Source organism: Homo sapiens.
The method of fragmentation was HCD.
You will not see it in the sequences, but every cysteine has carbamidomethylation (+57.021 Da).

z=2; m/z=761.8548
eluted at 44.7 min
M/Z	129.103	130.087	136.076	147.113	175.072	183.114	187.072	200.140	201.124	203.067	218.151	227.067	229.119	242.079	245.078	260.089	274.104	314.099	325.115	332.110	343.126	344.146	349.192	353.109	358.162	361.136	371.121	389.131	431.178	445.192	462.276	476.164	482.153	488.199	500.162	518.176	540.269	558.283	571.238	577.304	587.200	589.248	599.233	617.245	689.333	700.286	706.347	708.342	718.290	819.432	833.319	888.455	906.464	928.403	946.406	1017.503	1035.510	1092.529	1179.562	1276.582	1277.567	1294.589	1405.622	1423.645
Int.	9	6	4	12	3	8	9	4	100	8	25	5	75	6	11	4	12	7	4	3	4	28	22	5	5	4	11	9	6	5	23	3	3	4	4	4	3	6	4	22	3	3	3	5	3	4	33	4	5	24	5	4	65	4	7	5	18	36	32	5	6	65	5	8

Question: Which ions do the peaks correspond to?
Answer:
147.11,y1
218.15,y2
349.19,y3
462.28,y4
577.30,y5
706.35,y6
819.43,y7
906.46,y8
1035.51,y9
1092.53,y10
1179.56,y11
1294.59,y12
229.12,b2
344.15,b3
431.18,b4
488.20,b5
617.25,b6
946.41,b9
129.10,y1-H2O
130.09,y1-NH3
200.14,y2-H2O
888.46,y8-H2O
1017.50,y9-H2O
1276.58,y12-H2O
1277.57,y12-NH3
1405.62,y13-H2O
599.23,b6-H2O
201.12,a2
589.25,a6
175.07,int. DS-CO
187.07,int. GE
203.07,int. DS
227.07,int. ED-H2O
242.08,int. DSG-H2O
245.08,int. ED
260.09,int. DSG
274.10,int. SGE
314.10,int. EDS-H2O
332.11,int. EDS
358.16,int. LED
361.14,int. SGES
389.13,int. EDSG
445.19,int. SLED

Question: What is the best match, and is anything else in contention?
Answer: VEDSGESLEDLMAK
Reliability: 0.99

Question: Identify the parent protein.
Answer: Ubiquitin-like modifier-activating enzyme 5 (UBA5, Q9GZZ9), residues 387 to 400.

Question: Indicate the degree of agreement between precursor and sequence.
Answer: Theory gives m/z 761.8507; the error is then +5.4 ppm.

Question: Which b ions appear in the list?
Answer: b2, b3, b4, b5, b6 and b9.

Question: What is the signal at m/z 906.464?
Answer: m/z: 906.464 | Ion: y8 | Description: the last 8 residues (SLEDLMAK), charge 1+